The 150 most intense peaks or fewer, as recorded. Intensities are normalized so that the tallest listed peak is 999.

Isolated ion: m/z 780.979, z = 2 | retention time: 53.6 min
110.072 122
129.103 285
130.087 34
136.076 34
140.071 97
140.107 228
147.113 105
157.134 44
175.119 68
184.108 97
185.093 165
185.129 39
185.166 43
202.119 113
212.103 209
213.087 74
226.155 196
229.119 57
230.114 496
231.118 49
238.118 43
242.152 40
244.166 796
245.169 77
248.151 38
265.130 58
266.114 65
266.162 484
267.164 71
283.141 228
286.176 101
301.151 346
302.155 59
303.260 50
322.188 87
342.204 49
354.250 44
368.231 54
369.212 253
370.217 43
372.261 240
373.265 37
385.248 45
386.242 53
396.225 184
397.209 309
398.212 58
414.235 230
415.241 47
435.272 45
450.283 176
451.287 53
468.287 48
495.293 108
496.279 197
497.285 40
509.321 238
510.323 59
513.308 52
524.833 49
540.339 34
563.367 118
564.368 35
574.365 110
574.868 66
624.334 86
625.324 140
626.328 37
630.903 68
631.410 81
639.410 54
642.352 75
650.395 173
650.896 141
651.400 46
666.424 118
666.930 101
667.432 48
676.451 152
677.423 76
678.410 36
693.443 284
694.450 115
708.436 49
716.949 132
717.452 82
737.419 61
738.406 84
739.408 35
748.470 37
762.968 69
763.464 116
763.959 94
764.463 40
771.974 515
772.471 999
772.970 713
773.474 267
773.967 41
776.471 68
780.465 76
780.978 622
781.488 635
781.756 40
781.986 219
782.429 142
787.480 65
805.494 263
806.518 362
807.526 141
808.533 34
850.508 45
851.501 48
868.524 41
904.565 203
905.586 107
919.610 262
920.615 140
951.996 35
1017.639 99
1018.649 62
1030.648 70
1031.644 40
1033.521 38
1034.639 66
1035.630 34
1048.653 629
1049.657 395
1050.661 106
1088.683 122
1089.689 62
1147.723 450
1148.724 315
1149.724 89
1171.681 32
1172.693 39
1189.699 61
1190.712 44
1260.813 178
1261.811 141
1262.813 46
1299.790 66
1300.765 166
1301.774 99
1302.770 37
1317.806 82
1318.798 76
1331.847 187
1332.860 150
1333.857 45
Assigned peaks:
imm(H) 110.072
y1-H2O 129.103
y1-NH3 130.087
y1 147.113
internal AL-CO 157.134
internal AL 185.129
a2 202.119
b2-H2O 212.103
b2-NH3 213.087
y2-H2O 226.155
internal VE 229.119
b2 230.114
b2 iso1 231.118
y2 244.166
y2 iso1 245.169
internal HK 266.162
internal HK iso1 267.164
b3-H2O 283.141
internal TAL 286.176
b3 301.151
b3 iso1 302.155
internal K[Propionyl]H 322.188
internal LVE 342.204
y3-H2O 354.250
y3 372.261
y3 iso1 373.265
internal TALV 385.248
a4 386.242
b4-H2O 396.225
b4-NH3 397.209
b4-NH3 iso1 398.212
b4 414.235
b4 iso1 415.241
internal LK[Propionyl]H 435.272
internal K[Propionyl]HK 450.283
internal K[Propionyl]HK iso1 451.287
b5-H2O 495.293
b5-NH3 496.279
b5-NH3 iso1 497.285
y4 509.321
y4 iso1 510.323
b5 513.308
y8++ 524.833
internal ELLK[Propionyl] 540.339
internal LK[Propionyl]HK 563.367
internal LK[Propionyl]HK iso1 564.368
y9++ 574.365
y9++ iso1 574.868
b6-H2O 624.334
b6-NH3 625.324
b6-NH3 iso1 626.328
y10++ 630.903
y10++ iso1 631.410
b6 642.352
b11-H2O++ 650.395
b11-H2O++ iso1 650.896
b11-H2O++ iso2 651.400
y11++ 666.424
y11++ iso1 666.930
y11++ iso2 667.432
y5 693.443
y5 iso1 694.450
y12-NH3++ 708.436
y12++ 716.949
y12++ iso1 717.452
b7-H2O 737.419
b7-NH3 738.406
b7-NH3 iso1 739.408
p-H2O++ 771.974
p-NH3++ 772.471
p-NH3++ iso1 772.970
p-NH3++ iso2 773.474
p++ 780.978
b8-H2O 850.508
b8 868.524
y7 919.610
y7 iso1 920.615
y8-H2O 1030.648
y8-H2O iso1 1031.644
y8 1048.653
y8 iso1 1049.657
y8 iso2 1050.661
y9 1147.723
y9 iso1 1148.724
y9 iso2 1149.724
b10-H2O 1171.681
b10-H2O iso1 1172.693
b10 1189.699
b10 iso1 1190.712
y10 1260.813
y10 iso1 1261.811
y10 iso2 1262.813
b11-H2O 1299.790
b11-NH3 1300.765
b11-NH3 iso1 1301.774
b11-NH3 iso2 1302.770
y11 1331.847
y11 iso1 1332.860
y11 iso2 1333.857
First choice: QTALVELLK[Propionyl]HKPK
Confidence: probable
Chemical formula: C72H125N19O19
Theoretical neutral mass: 1559.9399 Da
Explained intensity: 75%
Protein's organism: Bos taurus
Observed mass: 1559.943 Da
Order taken from the database: none

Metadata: In terms of species, the sample is from Homo sapiens. Recorded for this sample: strain: U2OS; material: cells (histone gel bands from total extract). For digestion, trypsin was used. Instrument = Q Exactive HF; fragmentation = HCD.